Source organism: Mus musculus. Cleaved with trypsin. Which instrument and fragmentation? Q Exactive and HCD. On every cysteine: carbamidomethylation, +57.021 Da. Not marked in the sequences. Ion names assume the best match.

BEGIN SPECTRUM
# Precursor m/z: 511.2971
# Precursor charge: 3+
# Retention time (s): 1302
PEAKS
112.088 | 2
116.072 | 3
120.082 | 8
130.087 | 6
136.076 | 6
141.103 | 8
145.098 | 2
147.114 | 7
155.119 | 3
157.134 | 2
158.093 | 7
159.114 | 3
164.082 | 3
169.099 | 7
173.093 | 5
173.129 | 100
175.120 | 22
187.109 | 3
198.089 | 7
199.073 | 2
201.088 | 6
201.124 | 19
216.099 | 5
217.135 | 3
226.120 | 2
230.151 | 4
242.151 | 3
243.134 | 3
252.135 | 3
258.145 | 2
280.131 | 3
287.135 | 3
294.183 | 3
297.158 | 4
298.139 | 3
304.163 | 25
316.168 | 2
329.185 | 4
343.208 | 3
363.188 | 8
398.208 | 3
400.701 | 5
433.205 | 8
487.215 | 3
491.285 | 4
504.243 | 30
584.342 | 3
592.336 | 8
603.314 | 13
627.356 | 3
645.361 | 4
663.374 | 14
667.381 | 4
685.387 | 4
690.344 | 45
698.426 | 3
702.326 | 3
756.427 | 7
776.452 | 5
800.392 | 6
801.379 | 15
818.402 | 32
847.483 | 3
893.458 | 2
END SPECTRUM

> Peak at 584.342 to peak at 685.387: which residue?
The gap is 101.045, which matches threonine (T), residue mass 101.048.

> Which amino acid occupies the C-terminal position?
K = lysine.

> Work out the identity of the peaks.
m/z 147.114: y1
m/z 363.188: y3
m/z 491.285: y4
m/z 592.336: y5
m/z 663.374: y6
m/z 776.452: y7
m/z 847.483: y8
m/z 584.342: b6
m/z 685.387: b7
m/z 756.427: b8
m/z 130.087: y1-NH3
m/z 258.145: y2-H2O
m/z 173.093: y3-H2O 2+
m/z 645.361: y6-H2O
m/z 667.381: b7-H2O

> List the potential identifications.
#1 KLEAAATALATKSEK | confident
Looks chimeric with: SLQSVAEER (2+), giving y1 175.120, b2 201.124, y2 304.163, b3 329.185, y3 433.205, y4 504.243, y5 603.314, y6 690.344, y7 818.402